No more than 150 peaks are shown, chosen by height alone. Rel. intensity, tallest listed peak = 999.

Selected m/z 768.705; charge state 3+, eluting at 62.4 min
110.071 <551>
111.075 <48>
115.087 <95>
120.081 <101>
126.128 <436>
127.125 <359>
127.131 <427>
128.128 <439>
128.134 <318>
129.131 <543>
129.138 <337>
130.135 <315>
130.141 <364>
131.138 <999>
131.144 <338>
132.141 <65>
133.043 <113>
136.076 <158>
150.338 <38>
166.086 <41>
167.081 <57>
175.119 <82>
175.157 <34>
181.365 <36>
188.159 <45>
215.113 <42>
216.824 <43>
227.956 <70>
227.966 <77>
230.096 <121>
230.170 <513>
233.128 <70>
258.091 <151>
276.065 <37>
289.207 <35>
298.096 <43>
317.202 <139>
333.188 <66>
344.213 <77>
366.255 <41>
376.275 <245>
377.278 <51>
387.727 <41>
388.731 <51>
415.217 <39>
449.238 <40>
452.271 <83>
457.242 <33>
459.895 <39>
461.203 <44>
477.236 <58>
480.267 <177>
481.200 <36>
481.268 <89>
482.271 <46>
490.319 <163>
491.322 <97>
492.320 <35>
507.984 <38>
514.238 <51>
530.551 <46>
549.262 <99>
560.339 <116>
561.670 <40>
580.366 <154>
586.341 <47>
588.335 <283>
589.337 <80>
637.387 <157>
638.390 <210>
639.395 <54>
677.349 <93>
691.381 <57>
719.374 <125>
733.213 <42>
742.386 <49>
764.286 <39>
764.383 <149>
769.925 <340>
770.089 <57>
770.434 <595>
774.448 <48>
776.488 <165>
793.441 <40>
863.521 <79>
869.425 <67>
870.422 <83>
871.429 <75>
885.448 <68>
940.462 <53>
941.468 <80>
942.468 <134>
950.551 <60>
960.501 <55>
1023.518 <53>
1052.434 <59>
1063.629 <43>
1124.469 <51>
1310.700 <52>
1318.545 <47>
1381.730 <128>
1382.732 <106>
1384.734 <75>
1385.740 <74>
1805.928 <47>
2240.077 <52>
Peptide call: [TMT6plex]-SYPYEAIDDSC[Carbamidomethyl]HFNK[TMT6plex]
Est. probability: 0.99
Mods: a TMT 6/10/11-plex tag on the N-terminus, carbamidomethylation on C11 and a TMT 6/10/11-plex tag on K15 | Chemical formula: C97[13C]8H152N22[15N]2O32S | Monoisotopic mass: 2303.0934 Da | Bond coverage: 8 of 14
Ion assignments:
376.28 y1
490.32 y2
637.39 y3
774.45 y4
387.73 y4²⁺
317.20 b1
480.27 b2
869.43 b5
940.46 b6
289.21 a1
452.27 a2
461.20 internal PYEA
477.24 internal YEAI
110.07 imm(H)
120.08 imm(F)
133.04 imm(C(cam))
136.08 imm(Y)
230.17 cleaved tag
126.13 tag reporter
127.13 tag reporter
127.13 tag reporter
128.13 tag reporter
128.13 tag reporter
129.13 tag reporter
129.14 tag reporter
130.14 tag reporter
130.14 tag reporter
131.14 tag reporter
131.14 tag reporter
111.08 imm(H) iso1
132.14 tag reporter iso1
377.28 y1 iso1
481.27 b2 iso1
482.27 b2 iso2
491.32 y2 iso1

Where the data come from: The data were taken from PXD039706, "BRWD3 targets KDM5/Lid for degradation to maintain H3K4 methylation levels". This one is from Drosophila melanogaster. The sample: material: embryos; time: 18-24 h after egg laying; extract: anti-HA immunoprecipitation; mixed conditions: BRWD3-HA IP and Oregon-R control IP, 3 replicates each. The protein sample was treated with trypsin for digestion. Acquisition: HCD on Orbitrap Fusion.